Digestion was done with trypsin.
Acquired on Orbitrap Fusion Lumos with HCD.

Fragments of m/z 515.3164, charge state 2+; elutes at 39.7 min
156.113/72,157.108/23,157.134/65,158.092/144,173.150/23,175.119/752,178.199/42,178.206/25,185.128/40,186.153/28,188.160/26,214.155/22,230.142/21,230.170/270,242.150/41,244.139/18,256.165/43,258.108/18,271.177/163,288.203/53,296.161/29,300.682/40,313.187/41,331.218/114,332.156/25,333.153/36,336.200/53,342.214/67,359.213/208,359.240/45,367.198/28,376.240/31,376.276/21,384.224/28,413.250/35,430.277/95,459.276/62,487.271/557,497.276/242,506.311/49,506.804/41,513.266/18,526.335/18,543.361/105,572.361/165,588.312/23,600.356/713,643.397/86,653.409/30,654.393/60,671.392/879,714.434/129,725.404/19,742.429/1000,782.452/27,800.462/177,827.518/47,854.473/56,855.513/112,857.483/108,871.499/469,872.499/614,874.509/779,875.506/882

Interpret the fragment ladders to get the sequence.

The precursor m/z of 515.3164 at charge 2+ translates to a neutral mass of 1028.618 Da.

y ladder, read from the C-terminal end, beginning with water plus a proton (19.018):
y1 175.119: +156.101 = R
y2 288.203: +113.084 = L/I
y3 359.240: +71.037 = A
y4 430.277: +71.037 = A
y5 543.361: +113.084 = L/I
What remains between the final y ion and the whole peptide (MH+)? 486.26 = a gap (could be A + W, or C(+57.02) + P, or E + Q, after taking off the terminal +229.16, in either order)

In the b series, reading runs from the N-terminus and begins at a proton (1.007):
b1 359.213: +358.206 = E with the terminal +229.16
b2 487.271: +128.058 = Q
b3 600.356: +113.085 = L/I
b4 671.392: +71.036 = A
b5 742.429: +71.037 = A
b6 855.513: +113.084 = L/I
MH+ minus water minus the last b ion: 156.10 = R

The peptide comes out as [TMT6plex]-EQLAALR, calculated mass 1028.618 Da. These steps cannot tell L from I.

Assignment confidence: almost certain, 99%
Fragment ions:
- 157.108: y(1)-H2O
- 157.134: int(LA-CO)
- 158.092: y(1)-NH3
- 175.119: y(1)
- 185.128: int(LA)
- 214.155: int(QL-CO)
- 230.170: whole tag
- 242.150: int(QL)
- 256.165: int(LAA)
- 271.177: y(2)-NH3
- 288.203: y(2)
- 313.187: int(QLA)
- 331.218: a(1)
- 342.214: y(3)-NH3
- 359.213: b(1)
- 359.240: y(3)
- 384.224: int(QLAA)
- 413.250: y(4)-NH3
- 430.277: y(4)
- 459.276: a(2)
- 487.271: b(2)
- 506.311: p-H2O(2+)
- 506.804: p-NH3(2+)
- 526.335: y(5)-NH3
- 543.361: y(5)
- 572.361: a(3)
- 600.356: b(3)
- 643.397: a(4)
- 654.393: y(6)-NH3
- 671.392: b(4)
- 714.434: a(5)
- 725.404: b(5)-NH3
- 742.429: b(5)
- 827.518: a(6)
- 855.513: b(6)